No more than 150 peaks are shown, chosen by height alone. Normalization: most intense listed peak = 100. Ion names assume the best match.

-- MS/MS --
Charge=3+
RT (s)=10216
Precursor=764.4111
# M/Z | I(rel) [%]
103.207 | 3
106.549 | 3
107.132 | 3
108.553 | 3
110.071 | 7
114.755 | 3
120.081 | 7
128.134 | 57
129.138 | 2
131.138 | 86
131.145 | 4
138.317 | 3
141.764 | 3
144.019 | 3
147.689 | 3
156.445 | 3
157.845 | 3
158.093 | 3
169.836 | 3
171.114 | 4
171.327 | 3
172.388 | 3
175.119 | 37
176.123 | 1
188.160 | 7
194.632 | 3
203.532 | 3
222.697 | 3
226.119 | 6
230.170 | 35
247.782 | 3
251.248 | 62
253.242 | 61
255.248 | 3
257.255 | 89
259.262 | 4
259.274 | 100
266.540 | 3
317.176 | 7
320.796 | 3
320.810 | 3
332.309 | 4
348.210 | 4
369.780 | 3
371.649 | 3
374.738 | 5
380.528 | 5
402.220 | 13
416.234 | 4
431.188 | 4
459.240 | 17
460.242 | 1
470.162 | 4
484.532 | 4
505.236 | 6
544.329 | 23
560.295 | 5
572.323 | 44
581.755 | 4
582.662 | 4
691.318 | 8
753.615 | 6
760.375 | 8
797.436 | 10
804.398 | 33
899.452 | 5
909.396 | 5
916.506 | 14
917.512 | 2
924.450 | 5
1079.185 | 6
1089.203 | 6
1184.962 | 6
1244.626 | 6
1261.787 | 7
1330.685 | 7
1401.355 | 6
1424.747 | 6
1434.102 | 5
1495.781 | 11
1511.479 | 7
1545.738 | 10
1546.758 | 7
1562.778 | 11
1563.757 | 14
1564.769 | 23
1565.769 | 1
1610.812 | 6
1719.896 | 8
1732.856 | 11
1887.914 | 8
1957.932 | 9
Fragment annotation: 175.12 y1; 505.24 y4; 691.32 y5; 804.40 y6; 1719.90 y12; 402.22 b2; 459.24 b3; 572.32 b4; 797.44 b6; 158.09 y1-NH3; 544.33 a4; 916.51 PQAFK(tmt)D internal; 120.08 immonium F; 230.17 tag ion; 128.13 reporter ion; 129.14 reporter ion; 131.14 reporter ion; 131.15 reporter ion; 176.12 y1 M+1; 460.24 b3 M+1; 917.51 PQAFK(tmt)D internal M+1
Proposed peptides:
1) (tmt)-GDGLPQAFK(tmt)DLWTNDR: 99%
Theoretical neutral mass: 2290.2112 Da
Error: +0.1 ppm
Explained intensity: 38%
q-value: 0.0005
From protein: Uncharacterized protein (MGAL_10B063965, A0A8B6E9W8)
Residues: 113-128
Protein's organism: Mytilus galloprovincialis
Observed mass: 2290.211 Da
Stretches of unproven order: G1-D2, P5-Q6, A7-D10, T13-D15

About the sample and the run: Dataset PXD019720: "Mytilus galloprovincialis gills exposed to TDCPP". The sample originates from Mytilus galloprovincialis. The sample: run type: fraction series; material: gills; mixed conditions: control, solvent control (acetone) and TDCPP 10 µg/L at 7 and 28 days; extract: high pH reversed-phase peptide fraction; fraction: fraction 6. Digestion: trypsin. The measurements were made on LTQ Orbitrap Elite.